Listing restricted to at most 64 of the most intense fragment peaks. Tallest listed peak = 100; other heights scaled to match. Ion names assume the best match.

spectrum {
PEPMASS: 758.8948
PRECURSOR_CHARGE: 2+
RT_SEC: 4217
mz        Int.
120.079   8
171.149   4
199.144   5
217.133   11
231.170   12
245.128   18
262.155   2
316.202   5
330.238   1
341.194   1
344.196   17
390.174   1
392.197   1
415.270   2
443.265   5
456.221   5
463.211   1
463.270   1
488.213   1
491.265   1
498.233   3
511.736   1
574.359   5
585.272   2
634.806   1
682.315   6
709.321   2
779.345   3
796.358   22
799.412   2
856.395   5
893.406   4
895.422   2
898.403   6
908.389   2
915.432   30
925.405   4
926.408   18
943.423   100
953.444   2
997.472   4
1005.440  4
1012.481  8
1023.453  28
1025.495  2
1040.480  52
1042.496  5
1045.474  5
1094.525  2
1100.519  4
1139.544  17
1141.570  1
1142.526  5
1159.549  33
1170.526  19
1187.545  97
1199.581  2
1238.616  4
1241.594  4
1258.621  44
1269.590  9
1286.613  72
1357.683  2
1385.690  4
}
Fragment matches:
  943.423 b8+
  1187.545 b10+
  1286.613 b11+
  1040.480 b9+
  1258.621 a11+
  1159.549 a10+
  915.432 a8+
  1023.453 b9-NH3+
  796.358 b7+
  1170.526 b10-NH3+
  245.128 internal-FP
  926.408 b8-NH3+
  344.196 internal-PFV
  231.170 y2+
  217.133 internal-FP-CO
  1269.590 b11-NH3+
  1012.481 a9+
  120.079 Imm-F
  682.315 b6+
  574.359 y5+
  199.144 internal-VV
  443.265 internal-PFVV
  456.221 b4+
  171.149 internal-VV-CO
  1385.690 b12+
  498.233 internal-RDPE
  1357.683 a12+
  585.272 b10-H2O++
  511.736 b9-H2O++
  491.265 internal-FPFV
  463.211 b8-H2O++
  341.194 b3+
  488.213 internal-PENF
  634.806 b11-H2O++
  390.174 b7-NH3++
  392.197 internal-FPF
  330.238 y3+
Call: SPRDPENFPFVVL, high
Modifications: none; Error: +1.9 ppm; Cleavages seen: 9 of 12; Taxon: Homo sapiens

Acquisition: Sample origin: Homo sapiens. The sample: strain: C1R.B*07:02; material: B-lymphoblastoid cells; genotype: transfected with HLA-B*07:02; treatment: uninfected; extract: HLA class I peptides immunopurified with W6/32 antibody; fraction: pool 3. Sample preparation did not include digestion with a protease. Instrument | Q Exactive.